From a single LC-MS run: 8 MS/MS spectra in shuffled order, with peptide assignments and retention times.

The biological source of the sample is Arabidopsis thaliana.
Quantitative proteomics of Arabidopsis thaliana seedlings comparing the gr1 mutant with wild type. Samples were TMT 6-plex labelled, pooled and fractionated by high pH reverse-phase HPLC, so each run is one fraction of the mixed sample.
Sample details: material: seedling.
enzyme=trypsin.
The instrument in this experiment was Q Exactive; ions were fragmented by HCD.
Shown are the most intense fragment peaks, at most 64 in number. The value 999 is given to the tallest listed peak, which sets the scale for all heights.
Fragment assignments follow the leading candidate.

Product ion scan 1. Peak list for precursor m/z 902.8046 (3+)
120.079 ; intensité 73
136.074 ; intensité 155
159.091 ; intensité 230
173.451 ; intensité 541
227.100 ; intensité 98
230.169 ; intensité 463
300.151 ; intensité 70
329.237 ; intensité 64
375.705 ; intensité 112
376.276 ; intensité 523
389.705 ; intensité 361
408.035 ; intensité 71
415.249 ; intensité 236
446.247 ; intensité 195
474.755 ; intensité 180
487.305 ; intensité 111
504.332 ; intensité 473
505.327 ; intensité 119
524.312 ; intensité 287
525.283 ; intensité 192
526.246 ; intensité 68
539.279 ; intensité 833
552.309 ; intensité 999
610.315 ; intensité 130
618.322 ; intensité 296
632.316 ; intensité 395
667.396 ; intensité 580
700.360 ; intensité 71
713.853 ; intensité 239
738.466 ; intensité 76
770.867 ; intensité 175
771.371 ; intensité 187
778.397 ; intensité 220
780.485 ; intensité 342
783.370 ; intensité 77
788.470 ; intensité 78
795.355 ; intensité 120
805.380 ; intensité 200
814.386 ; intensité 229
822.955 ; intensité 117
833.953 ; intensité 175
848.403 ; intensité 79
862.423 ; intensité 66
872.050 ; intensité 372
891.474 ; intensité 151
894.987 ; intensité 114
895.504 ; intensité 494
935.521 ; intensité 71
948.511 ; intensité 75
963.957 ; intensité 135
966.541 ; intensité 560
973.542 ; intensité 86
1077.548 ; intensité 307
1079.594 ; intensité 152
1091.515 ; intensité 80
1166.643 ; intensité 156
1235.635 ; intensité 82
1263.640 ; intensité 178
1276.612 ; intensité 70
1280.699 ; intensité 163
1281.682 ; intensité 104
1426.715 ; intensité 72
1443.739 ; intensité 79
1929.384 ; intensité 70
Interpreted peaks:
136.07: imm Y
159.09: imm W
230.17: intact tag
376.28: y1
389.71: b5++
415.25: b2
446.25: b6++
474.76: b7++
487.31: y2-NH3
504.33: y2
524.31: a3
526.25: internal PELGE
539.28: b8++
552.31: b3
632.32: b9++
667.40: y3
713.85: b10++
770.87: b11++
771.37: b11++ 13C
778.40: b5
780.49: y4
805.38: b12-H2O++
814.39: b12++
862.42: b13-NH3++
891.47: b6
895.50: y5
948.51: b7
963.96: b15++
966.54: y6
1077.55: b8
1166.64: y8
1235.64: a9
1263.64: b9
1280.70: y9
ID: (tmt)-NAHPELGEWYNSLADLYQK(tmt) (99%)
Retention time: 33.3 min

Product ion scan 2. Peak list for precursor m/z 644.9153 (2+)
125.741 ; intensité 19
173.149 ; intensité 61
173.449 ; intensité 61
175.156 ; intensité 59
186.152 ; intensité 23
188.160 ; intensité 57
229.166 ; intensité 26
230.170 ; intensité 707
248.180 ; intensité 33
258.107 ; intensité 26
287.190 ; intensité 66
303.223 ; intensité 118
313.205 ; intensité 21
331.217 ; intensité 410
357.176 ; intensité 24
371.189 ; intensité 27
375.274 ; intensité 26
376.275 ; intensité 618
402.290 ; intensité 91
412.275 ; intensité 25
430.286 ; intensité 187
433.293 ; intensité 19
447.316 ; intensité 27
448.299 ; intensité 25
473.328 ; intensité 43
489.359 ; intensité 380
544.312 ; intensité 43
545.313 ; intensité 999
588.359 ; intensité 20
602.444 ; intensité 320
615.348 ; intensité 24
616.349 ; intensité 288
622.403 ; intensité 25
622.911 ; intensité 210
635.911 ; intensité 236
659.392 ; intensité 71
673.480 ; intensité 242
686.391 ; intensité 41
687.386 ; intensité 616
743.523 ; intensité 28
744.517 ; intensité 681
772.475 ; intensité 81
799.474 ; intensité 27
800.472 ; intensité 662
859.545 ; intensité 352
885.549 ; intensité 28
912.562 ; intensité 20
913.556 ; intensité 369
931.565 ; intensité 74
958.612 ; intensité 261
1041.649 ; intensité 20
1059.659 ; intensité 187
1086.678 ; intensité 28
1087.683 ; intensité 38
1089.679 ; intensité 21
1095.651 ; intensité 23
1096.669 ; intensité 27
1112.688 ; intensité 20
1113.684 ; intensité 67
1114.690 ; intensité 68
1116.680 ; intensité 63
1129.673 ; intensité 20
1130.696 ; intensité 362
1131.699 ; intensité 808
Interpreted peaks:
230.17: intact tag
258.11: internal DAA
303.22: a1
331.22: b1
357.18: internal VDAA
371.19: internal DAAL
376.28: y1
402.29: a2
412.28: b2-H2O
430.29: b2
489.36: y2
545.31: b3
588.36: a4
602.44: y3
616.35: b4
635.91: p-H2O++
659.39: a5
673.48: y4
687.39: b5
744.52: y5
772.48: a6
800.47: b6
859.55: y6
913.56: b7
958.61: y7
ID: (tmt)-TVDAALIK(tmt) (99%)
Retention time: 23.6 min

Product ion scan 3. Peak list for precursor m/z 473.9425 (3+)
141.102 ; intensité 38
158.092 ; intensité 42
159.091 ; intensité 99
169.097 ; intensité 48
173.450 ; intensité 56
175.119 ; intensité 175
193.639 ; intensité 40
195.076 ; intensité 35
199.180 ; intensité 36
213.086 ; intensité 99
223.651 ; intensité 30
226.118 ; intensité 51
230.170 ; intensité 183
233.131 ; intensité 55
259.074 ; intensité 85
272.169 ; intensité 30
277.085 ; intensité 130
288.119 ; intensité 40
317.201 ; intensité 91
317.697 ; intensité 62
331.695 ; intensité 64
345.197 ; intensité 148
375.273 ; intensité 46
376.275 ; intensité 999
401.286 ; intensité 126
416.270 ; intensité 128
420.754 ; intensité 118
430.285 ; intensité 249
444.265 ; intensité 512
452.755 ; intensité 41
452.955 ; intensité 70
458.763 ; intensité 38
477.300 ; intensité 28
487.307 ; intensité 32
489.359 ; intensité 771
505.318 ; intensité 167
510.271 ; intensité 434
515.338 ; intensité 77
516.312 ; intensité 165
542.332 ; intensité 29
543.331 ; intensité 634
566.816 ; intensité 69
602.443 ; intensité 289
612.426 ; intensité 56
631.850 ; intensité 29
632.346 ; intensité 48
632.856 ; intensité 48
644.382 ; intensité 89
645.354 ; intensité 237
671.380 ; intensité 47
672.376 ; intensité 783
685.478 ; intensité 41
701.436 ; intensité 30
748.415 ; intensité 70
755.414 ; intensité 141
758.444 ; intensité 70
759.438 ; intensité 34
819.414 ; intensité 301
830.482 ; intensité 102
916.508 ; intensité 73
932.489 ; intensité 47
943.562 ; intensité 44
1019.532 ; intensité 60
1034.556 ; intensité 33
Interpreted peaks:
158.09: y1-NH3
175.12: y1
193.64: b1++
230.17: intact tag
331.70: b3++
401.29: y3
452.76: b5++
510.27: b6++
516.31: y4
566.82: b7++
645.35: y5
758.44: y6
1019.53: b6
1034.56: y8
ID: (tmt)-RFELEDLLR (99%)
Retention time: 30.7 min

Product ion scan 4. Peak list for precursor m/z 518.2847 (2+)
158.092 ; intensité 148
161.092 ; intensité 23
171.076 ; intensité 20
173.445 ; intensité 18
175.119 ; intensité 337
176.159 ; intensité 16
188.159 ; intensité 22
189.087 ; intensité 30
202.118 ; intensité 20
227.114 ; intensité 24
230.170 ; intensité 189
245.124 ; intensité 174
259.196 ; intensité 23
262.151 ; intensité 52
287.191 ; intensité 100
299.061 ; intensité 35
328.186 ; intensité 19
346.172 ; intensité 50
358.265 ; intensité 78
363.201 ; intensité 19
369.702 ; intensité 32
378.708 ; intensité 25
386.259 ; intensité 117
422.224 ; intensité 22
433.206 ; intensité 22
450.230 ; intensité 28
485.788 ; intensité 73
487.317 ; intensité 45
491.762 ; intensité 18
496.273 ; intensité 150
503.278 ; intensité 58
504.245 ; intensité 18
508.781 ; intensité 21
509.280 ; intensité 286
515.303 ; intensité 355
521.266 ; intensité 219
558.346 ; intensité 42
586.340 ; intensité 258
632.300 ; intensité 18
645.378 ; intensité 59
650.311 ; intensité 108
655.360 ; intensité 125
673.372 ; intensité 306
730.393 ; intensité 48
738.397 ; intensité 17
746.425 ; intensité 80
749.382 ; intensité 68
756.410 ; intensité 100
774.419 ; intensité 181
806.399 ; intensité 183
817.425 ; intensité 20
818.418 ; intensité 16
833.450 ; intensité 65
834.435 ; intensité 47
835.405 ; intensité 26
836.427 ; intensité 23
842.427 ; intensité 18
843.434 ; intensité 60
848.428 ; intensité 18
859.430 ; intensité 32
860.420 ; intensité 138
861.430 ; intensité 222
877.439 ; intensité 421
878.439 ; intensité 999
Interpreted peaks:
158.09: y1-NH3
161.09: internal ST-CO
171.08: internal ST-H2O
175.12: y1
189.09: internal ST
230.17: intact tag
245.12: y2-NH3
259.20: a1
262.15: y2
287.19: b1
346.17: y3-NH3
358.27: a2
363.20: y3
386.26: b2
433.21: y4-NH3
450.23: y4
504.25: y5-NH3
509.28: p-H2O++
515.30: b3
521.27: y5
558.35: a4
586.34: b4
632.30: y6-H2O
645.38: a5
650.31: y6
655.36: b5-H2O
673.37: b5
746.43: a6
749.38: y7
756.41: b6-H2O
774.42: b6
843.43: b7-H2O
ID: (tmt)-GVEASTSR (99%)
Retention time: 10.2 min

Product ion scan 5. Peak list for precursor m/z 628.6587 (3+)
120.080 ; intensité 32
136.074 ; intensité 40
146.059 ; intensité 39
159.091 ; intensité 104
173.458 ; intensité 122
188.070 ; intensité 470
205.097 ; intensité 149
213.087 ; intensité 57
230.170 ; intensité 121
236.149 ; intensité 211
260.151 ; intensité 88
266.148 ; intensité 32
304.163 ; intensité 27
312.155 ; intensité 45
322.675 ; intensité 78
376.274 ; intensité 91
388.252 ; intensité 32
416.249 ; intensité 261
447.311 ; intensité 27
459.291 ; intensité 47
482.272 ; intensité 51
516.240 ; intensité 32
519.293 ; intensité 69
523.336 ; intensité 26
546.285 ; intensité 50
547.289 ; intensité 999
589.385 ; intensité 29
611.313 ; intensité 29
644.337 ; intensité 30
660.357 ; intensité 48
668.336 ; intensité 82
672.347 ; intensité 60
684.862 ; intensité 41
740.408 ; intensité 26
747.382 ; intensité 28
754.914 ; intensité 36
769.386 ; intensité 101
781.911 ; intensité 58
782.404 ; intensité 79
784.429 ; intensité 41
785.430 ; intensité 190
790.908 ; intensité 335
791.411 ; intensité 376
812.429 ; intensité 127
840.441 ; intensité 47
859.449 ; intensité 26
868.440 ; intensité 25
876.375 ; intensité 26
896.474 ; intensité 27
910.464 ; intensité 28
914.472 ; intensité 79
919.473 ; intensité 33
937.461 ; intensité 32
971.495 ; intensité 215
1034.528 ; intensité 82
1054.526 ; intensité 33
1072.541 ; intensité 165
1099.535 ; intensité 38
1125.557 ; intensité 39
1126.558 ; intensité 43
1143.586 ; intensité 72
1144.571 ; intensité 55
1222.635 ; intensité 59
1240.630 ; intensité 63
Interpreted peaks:
159.09: imm W
205.10: y1
213.09: internal PD
230.17: intact tag
266.15: internal PPA
304.16: y2
312.16: internal PDV
388.25: a1
416.25: b1
482.27: internal LRPD
516.24: y4
519.29: a2
547.29: b2
644.34: b3
672.35: y5
684.86: b10++
785.43: y6
790.91: b12++
791.41: b12++ 13C
812.43: b5
840.44: b13++
914.47: y7
971.50: y8
1054.53: y9-H2O
1072.54: y9
1099.54: b8
1125.56: y10-H2O
1126.56: y10-NH3
1143.59: y10
1240.63: y11
ID: (tmt)-WMPPATGELRPDVW (99%)
Retention time: 33.5 min

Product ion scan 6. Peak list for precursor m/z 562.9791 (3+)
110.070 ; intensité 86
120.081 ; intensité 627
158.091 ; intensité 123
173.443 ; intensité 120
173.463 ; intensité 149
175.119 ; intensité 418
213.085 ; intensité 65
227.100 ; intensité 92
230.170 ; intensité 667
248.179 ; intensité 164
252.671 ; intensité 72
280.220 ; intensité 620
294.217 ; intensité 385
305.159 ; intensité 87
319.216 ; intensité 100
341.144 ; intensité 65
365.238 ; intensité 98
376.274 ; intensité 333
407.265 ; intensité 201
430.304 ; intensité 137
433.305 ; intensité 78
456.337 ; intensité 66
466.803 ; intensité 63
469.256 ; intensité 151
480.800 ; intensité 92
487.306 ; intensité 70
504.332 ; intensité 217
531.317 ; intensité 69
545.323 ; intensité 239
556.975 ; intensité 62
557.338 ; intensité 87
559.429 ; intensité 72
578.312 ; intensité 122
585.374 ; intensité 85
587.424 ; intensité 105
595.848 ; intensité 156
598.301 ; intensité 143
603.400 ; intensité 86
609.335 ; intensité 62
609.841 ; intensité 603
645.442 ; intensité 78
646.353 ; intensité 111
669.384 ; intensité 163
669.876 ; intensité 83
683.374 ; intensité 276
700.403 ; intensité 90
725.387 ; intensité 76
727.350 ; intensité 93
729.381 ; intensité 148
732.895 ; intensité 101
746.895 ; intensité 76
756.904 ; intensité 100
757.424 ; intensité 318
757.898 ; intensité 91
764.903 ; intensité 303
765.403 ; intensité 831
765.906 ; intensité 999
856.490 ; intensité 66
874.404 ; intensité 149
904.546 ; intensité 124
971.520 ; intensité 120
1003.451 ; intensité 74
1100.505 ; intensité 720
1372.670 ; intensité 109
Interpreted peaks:
120.08: imm F
158.09: y1-NH3
175.12: y1
230.17: intact tag
294.22: b1++
305.16: y2-NH3
407.27: b3++
469.26: y3
480.80: b4++
545.32: b5++
556.98: p-H2O+++
559.43: a1
587.42: b1
598.30: y4
609.84: b6++
683.37: b7++
727.35: y5
756.90: b8++
874.40: y6
1003.45: y7
1100.51: y8
ID: (tmt)-K(tmt)PEFEEFFR (99%)
Retention time: 29.0 min

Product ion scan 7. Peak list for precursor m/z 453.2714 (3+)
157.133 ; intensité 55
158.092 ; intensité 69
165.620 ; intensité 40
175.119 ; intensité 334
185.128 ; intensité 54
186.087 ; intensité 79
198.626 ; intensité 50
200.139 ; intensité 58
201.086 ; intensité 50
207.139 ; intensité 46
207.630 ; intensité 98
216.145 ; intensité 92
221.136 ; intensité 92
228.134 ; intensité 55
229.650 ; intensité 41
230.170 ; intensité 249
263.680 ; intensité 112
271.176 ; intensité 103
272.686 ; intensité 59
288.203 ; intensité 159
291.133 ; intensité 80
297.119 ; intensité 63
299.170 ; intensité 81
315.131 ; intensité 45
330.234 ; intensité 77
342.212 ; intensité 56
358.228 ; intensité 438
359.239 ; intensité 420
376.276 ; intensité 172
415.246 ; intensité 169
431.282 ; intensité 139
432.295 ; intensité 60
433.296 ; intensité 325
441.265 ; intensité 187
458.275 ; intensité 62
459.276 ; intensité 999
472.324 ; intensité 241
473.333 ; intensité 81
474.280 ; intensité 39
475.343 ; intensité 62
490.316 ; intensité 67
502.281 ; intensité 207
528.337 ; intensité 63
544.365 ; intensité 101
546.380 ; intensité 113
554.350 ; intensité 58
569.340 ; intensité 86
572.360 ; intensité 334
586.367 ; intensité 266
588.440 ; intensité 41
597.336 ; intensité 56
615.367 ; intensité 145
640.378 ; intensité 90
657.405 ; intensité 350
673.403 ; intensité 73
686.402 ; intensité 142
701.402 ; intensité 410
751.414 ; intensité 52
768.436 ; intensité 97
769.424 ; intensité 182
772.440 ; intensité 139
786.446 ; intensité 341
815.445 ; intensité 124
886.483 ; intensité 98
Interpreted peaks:
157.13: internal LA-CO
158.09: y1-NH3
175.12: y1
185.13: internal LA
186.09: internal AN
200.14: internal NL-CO
201.09: internal EA
228.13: internal NL
230.17: intact tag
271.18: y2-NH3
288.20: y2
297.12: internal EAN-H2O
299.17: internal ANL
315.13: internal EAN
330.23: a1
342.21: y3-NH3
358.23: b1
359.24: y3
431.28: a2
441.27: b2-H2O
459.28: b2
472.32: y4
544.37: a3
554.35: b3-H2O
569.34: y5-NH3
572.36: b3
586.37: y5
640.38: y6-NH3
657.41: y6
673.40: a4
701.40: b4
768.44: y7-H2O
769.42: y7-NH3
772.44: b5
786.45: y7
886.48: b6
ID: (tmt)-QTIEANLALR (99%)
Retention time: 23.1 min

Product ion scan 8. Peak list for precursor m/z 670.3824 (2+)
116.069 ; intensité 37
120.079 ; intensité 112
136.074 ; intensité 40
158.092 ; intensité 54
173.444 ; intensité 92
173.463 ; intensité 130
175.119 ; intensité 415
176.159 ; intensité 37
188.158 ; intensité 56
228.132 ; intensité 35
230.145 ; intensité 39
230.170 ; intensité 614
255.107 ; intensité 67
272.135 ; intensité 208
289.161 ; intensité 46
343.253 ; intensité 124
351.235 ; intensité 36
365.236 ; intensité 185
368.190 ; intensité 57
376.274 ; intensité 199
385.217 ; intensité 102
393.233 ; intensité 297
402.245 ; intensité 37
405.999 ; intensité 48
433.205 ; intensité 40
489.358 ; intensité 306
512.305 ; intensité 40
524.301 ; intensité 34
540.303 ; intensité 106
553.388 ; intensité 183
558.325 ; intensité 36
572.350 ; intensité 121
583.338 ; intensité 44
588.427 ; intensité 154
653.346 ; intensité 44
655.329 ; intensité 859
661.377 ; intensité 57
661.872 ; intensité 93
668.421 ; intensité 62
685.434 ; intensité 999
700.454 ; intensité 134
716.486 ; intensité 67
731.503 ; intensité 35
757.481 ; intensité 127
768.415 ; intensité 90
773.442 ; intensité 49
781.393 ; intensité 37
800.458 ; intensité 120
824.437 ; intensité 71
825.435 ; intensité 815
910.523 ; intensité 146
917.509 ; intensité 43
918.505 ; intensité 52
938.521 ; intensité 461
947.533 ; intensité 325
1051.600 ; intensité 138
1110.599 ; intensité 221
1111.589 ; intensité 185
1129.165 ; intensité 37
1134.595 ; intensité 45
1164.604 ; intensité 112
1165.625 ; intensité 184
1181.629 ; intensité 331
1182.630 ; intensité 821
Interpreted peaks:
120.08: imm F
136.07: imm Y
158.09: y1-NH3
175.12: y1
228.13: internal LN
230.17: intact tag
272.14: y2-NH3
289.16: y2
365.24: a1
385.22: y3-NH3
393.23: b1
402.25: y3
433.21: internal FDLG
512.31: a2
540.30: b2
572.35: y5
655.33: b3
661.38: p-H2O++
661.87: p-NH3++
685.43: y6
768.42: b4
800.46: y7
825.44: b5
910.52: a6
938.52: b6
947.53: y8
1051.60: b7
ID: (tmt)-YFDLGILNR (99%)
Retention time: 33.0 min